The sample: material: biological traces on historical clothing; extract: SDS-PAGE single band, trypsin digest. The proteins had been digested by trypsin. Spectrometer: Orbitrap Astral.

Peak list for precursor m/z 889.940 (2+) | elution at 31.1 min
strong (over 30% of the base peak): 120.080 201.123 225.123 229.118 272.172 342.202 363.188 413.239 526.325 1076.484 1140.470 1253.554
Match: DIIAILGM[Oxidation]DELSETDK
Confidence: strong, 90%
Calculated mass: 1777.8655 Da
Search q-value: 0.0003
Precursor neutral mass: 1777.865 Da
Identified fragments: 201.123 = a2, 229.118 = b2, 342.202 = b3, 363.188 = y3, 413.239 = b4, 526.325 = b5, 1140.470 = y10, 1253.554 = y11